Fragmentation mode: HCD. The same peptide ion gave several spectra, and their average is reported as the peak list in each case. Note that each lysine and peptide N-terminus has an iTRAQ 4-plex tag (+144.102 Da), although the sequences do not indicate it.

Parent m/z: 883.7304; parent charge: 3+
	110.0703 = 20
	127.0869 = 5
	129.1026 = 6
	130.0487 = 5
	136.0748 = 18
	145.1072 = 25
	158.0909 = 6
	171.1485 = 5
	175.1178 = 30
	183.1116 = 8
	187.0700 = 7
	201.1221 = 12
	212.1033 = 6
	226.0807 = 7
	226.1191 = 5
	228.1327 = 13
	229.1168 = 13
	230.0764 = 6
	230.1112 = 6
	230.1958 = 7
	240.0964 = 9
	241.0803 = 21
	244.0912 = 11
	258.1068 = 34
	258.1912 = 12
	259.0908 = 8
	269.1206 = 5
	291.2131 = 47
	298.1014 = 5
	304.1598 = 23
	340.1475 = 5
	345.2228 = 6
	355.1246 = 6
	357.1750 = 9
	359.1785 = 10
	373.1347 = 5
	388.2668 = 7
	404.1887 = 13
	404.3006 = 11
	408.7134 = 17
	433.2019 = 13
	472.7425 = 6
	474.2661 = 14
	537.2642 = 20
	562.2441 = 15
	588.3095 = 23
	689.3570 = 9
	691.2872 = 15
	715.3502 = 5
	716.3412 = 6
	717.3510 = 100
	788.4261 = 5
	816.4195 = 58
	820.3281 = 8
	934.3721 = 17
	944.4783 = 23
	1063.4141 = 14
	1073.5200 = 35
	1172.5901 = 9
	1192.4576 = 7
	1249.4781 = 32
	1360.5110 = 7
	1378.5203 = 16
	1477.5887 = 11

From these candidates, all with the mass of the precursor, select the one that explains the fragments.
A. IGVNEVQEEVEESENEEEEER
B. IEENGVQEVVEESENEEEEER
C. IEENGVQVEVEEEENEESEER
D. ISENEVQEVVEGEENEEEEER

Candidate D, ISENEVQEVVEGEENEEEEER. Matched b and y ions: 9 for A, 9 for B, 4 for C and 21 for D.

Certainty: near certain
Marked peaks: whole tag = 145.1072; y1-NH3 = 158.0909; y1 = 175.1178; int EG = 187.0700; int EV-CO = 201.1221; int EN-H2O = 226.0807; int VQ = 228.1327; int EV = 229.1168; int QE-CO = 230.1112; a1 = 230.1958; int QE-H2O = 240.0964; int EE-H2O = 241.0803; int EN = 244.0912; int QE = 258.1068; b1 = 258.1912; int EE = 259.0908; y2 = 304.1598; b2 = 345.2228; int ENE-H2O = 355.1246; int EVQ = 357.1750; int ENE = 373.1347; y3 = 433.2019; b3 = 474.2661; y4 = 562.2441; b4 = 588.3095; a5 = 689.3570; y5 = 691.2872; b5 = 717.3510; a6 = 788.4261; b6 = 816.4195; y6 = 820.3281; y7 = 934.3721; b7 = 944.4783; y8 = 1063.4141; b8 = 1073.5200; b9 = 1172.5901; y9 = 1192.4576; y10 = 1249.4781; y11-H2O = 1360.5110; y11 = 1378.5203; y12 = 1477.5887